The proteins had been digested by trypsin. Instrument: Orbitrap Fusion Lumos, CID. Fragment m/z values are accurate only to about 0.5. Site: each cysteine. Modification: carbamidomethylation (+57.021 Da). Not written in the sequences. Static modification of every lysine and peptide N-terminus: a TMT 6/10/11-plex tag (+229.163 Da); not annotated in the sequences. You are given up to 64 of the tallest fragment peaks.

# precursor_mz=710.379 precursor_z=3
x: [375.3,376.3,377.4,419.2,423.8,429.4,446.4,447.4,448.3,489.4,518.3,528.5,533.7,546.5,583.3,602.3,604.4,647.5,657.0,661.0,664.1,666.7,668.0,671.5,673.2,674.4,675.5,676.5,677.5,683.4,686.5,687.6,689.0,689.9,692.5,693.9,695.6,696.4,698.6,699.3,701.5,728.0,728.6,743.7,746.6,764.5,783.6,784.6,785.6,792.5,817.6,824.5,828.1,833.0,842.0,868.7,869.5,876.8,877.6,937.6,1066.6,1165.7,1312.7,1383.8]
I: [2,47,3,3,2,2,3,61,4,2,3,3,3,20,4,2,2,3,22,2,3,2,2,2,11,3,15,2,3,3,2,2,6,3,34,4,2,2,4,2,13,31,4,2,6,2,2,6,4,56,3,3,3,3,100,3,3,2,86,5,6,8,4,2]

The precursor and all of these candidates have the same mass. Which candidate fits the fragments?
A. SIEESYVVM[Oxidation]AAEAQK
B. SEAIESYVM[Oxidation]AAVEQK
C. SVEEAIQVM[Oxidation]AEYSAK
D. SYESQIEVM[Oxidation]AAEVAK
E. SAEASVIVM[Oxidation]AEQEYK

D
Matched ions (b and y): 5 for A, 3 for B, 6 for C, 13 for D and 4 for E.

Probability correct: 99%
Explained peaks: {"y1": 376.3, "y2": 447.4, "y3": 546.5, "y4": 675.5, "y5": 746.6, "y6": 817.6, "b5": 824.5, "b6": 937.6, "b7": 1066.6, "b8": 1165.7, "b9": 1312.7, "b9^2": 657.0, "b10": 1383.8, "b10^2": 692.5, "b11^2": 728.0, "b12^2": 792.5, "b13^2": 842.0, "b14^2": 877.6, "y2-H2O": 429.4, "y3-H2O": 528.5, "b10-H2O^2": 683.4, "b13-H2O^2": 833.0, "y1+i": 377.4, "y2+i": 448.3, "y4+i": 676.5}